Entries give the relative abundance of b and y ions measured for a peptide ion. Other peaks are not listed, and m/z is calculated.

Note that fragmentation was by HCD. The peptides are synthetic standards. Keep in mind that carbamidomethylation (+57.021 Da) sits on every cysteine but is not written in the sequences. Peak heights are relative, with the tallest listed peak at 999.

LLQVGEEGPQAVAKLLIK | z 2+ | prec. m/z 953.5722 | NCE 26
355.234 <749> <b(3)+>,
726.925 <250> <y(14)++>,
769.409 <250> <b(7)+>,
776.459 <500> <y(15)++>,
823.977 <250> <b(16)++>,
840.488 <999> <y(16)++>,
1080.714 <500> <y(10)+>,
1137.735 <749> <y(11)+>,
1266.778 <250> <y(12)+>,
1452.842 <749> <y(14)+>

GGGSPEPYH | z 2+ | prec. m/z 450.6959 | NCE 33
115.050 <270> <b(2)+>,
156.077 <979> <y(1)+>,
172.072 <220> <b(3)+>,
259.104 <150> <b(4)+>,
319.140 <150> <y(2)+>,
321.648 <480> <y(5)++>,
356.156 <80> <b(5)+>,
365.164 <60> <y(6)++>,
416.193 <999> <y(3)+>,
545.235 <90> <y(4)+>,
642.288 <440> <y(5)+>

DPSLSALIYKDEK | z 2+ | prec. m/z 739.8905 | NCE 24
147.113 <40> <y(1)+>,
213.087 <30> <b(2)+>,
276.155 <200> <y(2)+>,
300.119 <90> <b(3)+>,
391.182 <70> <y(3)+>,
413.203 <60> <b(4)+>,
500.235 <70> <b(5)+>,
519.277 <50> <y(4)+>,
533.793 <10> <y(9)++>,
571.272 <40> <b(6)+>,
590.335 <40> <y(10)++>,
633.851 <100> <y(11)++>,
682.377 <999> <y(12)++>,
684.356 <100> <b(7)+>,
795.425 <120> <y(6)+>,
797.440 <70> <b(8)+>,
908.509 <110> <y(7)+>,
960.504 <20> <b(9)+>,
979.546 <100> <y(8)+>,
1066.578 <320> <y(9)+>,
1088.599 <30> <b(10)+>,
1179.662 <60> <y(10)+>,
1203.626 <180> <b(11)+>,
1266.694 <50> <y(11)+>,
1332.668 <40> <b(12)+>

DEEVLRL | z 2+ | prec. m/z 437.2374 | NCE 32
132.102 <130> <y(1)+>,
245.077 <460> <b(2)+>,
250.681 <20> <y(4)++>,
288.203 <330> <y(2)+>,
374.119 <130> <b(3)+>,
401.287 <490> <y(3)+>,
500.355 <619> <y(4)+>,
629.398 <999> <y(5)+>,
758.441 <30> <y(6)+>

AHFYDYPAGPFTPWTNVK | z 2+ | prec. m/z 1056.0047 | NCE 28
147.113 <30> <y(1)+>,
209.103 <559> <b(2)+>,
246.181 <40> <y(2)+>,
356.172 <589> <b(3)+>,
360.224 <80> <y(3)+>,
461.272 <90> <y(4)+>,
519.235 <120> <b(4)+>,
634.262 <490> <b(5)+>,
647.351 <30> <y(5)+>,
657.846 <40> <y(12)++>,
739.377 <30> <y(13)++>,
744.404 <509> <y(6)+>,
797.325 <849> <b(6)+>,
845.452 <70> <y(7)+>,
894.378 <40> <b(7)+>,
933.418 <10> <b(16)++>,
951.957 <40> <y(16)++>,
965.415 <140> <b(8)+>,
982.952 <40> <b(17)++>,
992.520 <20> <y(8)+>,
1020.486 <80> <y(17)++>,
1022.437 <140> <b(9)+>,
1089.573 <180> <y(9)+>,
1146.594 <220> <y(10)+>,
1217.631 <80> <y(11)+>,
1266.558 <40> <b(11)+>,
1314.684 <999> <y(12)+>,
1367.605 <130> <b(12)+>,
1477.747 <190> <y(13)+>,
1592.774 <80> <y(14)+>,
1755.838 <70> <y(15)+>,
1902.906 <30> <y(16)+>

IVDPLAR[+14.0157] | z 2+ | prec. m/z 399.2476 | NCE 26
189.135 <40> <y(1)+>,
213.160 <230> <b(2)+>,
235.658 <100> <y(4)++>,
260.172 <20> <y(2)+>,
293.171 <30> <y(5)++>,
328.187 <80> <b(3)+>,
373.256 <30> <y(3)+>,
470.309 <999> <y(4)+>,
585.336 <869> <y(5)+>,
684.404 <210> <y(6)+>

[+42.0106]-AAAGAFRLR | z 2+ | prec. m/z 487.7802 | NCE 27
175.119 <719> <y(1)+>,
185.092 <999> <b(2)+>,
256.129 <440> <b(3)+>,
288.203 <140> <y(2)+>,
296.190 <40> <y(4)++>,
313.151 <360> <b(4)+>,
331.708 <50> <y(5)++>,
360.219 <180> <y(6)++>,
384.188 <150> <b(5)+>,
395.738 <470> <y(7)++>,
431.256 <579> <y(8)++>,
444.304 <40> <y(3)+>,
591.373 <70> <y(4)+>,
662.410 <619> <y(5)+>,
687.357 <160> <b(7)+>,
719.431 <230> <y(6)+>,
790.468 <130> <y(7)+>,
800.441 <290> <b(8)+>,
861.505 <30> <y(8)+>

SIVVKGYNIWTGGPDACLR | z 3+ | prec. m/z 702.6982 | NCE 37
175.119 <350> <y(1)+>,
201.123 <669> <b(2)+>,
260.139 <30> <y(4)++>,
288.203 <80> <y(2)+>,
300.192 <460> <b(3)+>,
366.179 <220> <y(6)++>,
394.690 <20> <y(7)++>,
399.260 <140> <b(4)+>,
448.234 <240> <y(3)+>,
519.271 <889> <y(4)+>,
527.355 <30> <b(5)+>,
584.377 <50> <b(6)+>,
623.306 <20> <y(11)++>,
634.298 <390> <y(5)+>,
688.372 <30> <b(13)++>,
731.350 <340> <y(6)+>,
747.440 <90> <b(7)+>,
788.372 <340> <y(7)+>,
790.370 <50> <y(14)++>,
845.393 <999> <y(8)+>,
861.483 <220> <b(8)+>,
946.441 <839> <y(9)+>,
974.567 <120> <b(9)+>,
1132.520 <190> <y(10)+>,
1245.604 <30> <y(11)+>,
1359.647 <20> <y(12)+>,
1579.732 <30> <y(14)+>

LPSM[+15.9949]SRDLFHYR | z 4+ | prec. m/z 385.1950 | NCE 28
175.119 <80> <y(1)+>,
211.144 <20> <b(2)+>,
238.124 <90> <y(3)++>,
311.658 <30> <y(4)++>,
338.182 <130> <y(2)+>,
368.200 <70> <y(5)++>,
402.189 <50> <b(7)++>,
414.201 <20> <y(9)+++>,
443.212 <230> <y(10)+++>,
445.212 <20> <b(4)+>,
475.241 <170> <y(3)+>,
475.563 <999> <y(11)+++>,
503.764 <10> <y(7)++>,
547.281 <110> <y(8)++>,
620.798 <180> <y(9)++>,
622.310 <70> <y(4)+>,
664.314 <709> <y(10)++>,
735.394 <30> <y(5)+>,
803.372 <20> <b(7)+>,
850.421 <10> <y(6)+>

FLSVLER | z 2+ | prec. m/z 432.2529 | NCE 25
175.119 <30> <y(1)+>,
261.160 <150> <b(2)+>,
304.162 <20> <y(2)+>,
348.192 <20> <b(3)+>,
417.246 <90> <y(3)+>,
516.314 <70> <y(4)+>,
603.346 <999> <y(5)+>,
716.430 <90> <y(6)+>

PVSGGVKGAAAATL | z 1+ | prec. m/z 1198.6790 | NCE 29
284.160 <50> <b(3)+>,
398.203 <180> <b(5)+>,
497.272 <539> <b(6)+>,
625.367 <609> <b(7)+>,
682.388 <220> <b(8)+>,
702.414 <500> <y(8)+>,
753.425 <749> <b(9)+>,
824.462 <779> <b(10)+>,
858.504 <80> <y(10)+>,
895.500 <789> <b(11)+>,
915.526 <170> <y(11)+>,
966.537 <999> <b(12)+>,
1002.558 <310> <y(12)+>,
1067.584 <529> <b(13)+>

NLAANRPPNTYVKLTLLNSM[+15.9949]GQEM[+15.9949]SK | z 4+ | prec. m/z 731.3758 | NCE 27
147.113 <59> <y(1)+>,
228.134 <573> <b(2)+>,
234.145 <59> <y(2)+>,
299.171 <220> <b(3)+>,
381.180 <73> <y(3)+>,
465.189 <44> <y(8)++>,
510.223 <59> <y(4)+>,
695.303 <147> <y(6)+>,
742.360 <29> <y(13)++>,
842.338 <73> <y(7)+>,
851.765 <118> <y(22)+++>,
875.444 <411> <y(23)+++>,
883.999 <73> <b(16)++>,
899.123 <999> <y(24)+++>,
929.370 <132> <y(8)+>,
937.474 <29> <y(16)++>,
1043.413 <206> <y(9)+>,
1156.497 <147> <y(10)+>,
1212.612 <44> <b(11)+>,
1269.581 <44> <y(11)+>,
1311.680 <44> <b(12)+>,
1370.629 <59> <y(12)+>

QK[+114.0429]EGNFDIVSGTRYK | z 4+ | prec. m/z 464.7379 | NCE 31
147.113 <60> <y(1)+>,
308.515 <10> <y(8)+++>,
310.176 <20> <y(2)+>,
312.677 <30> <y(5)++>,
356.193 <310> <y(6)++>,
371.204 <10> <b(2)+>,
395.880 <20> <y(10)+++>,
405.727 <480> <y(7)++>,
462.269 <210> <y(8)++>,
466.277 <20> <y(3)+>,
467.207 <10> <b(7)++>,
500.246 <30> <b(3)+>,
519.783 <270> <y(9)++>,
557.268 <20> <b(4)+>,
567.325 <40> <y(4)+>,
593.317 <100> <y(10)++>,
624.346 <250> <y(5)+>,
671.311 <60> <b(5)+>,
678.849 <10> <y(12)++>,
711.378 <999> <y(6)+>,
810.447 <310> <y(7)+>,
818.379 <10> <b(6)+>,
923.531 <30> <y(8)+>,
933.406 <10> <b(7)+>,
1038.558 <10> <y(9)+>

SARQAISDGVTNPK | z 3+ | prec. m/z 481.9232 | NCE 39
147.113 <160> <y(1)+>,
159.076 <60> <b(2)+>,
222.122 <60> <b(4)++>,
244.166 <769> <y(2)+>,
257.640 <60> <b(5)++>,
314.182 <20> <b(6)++>,
315.178 <230> <b(3)+>,
357.698 <20> <b(7)++>,
358.208 <160> <y(3)+>,
443.236 <330> <b(4)+>,
459.256 <390> <y(4)+>,
514.273 <999> <b(5)+>,
558.325 <50> <y(5)+>,
615.346 <280> <y(6)+>,
627.357 <190> <b(6)+>,
714.389 <30> <b(7)+>,
730.373 <120> <y(7)+>,
817.405 <200> <y(8)+>,
829.416 <50> <b(8)+>,
886.438 <70> <b(9)+>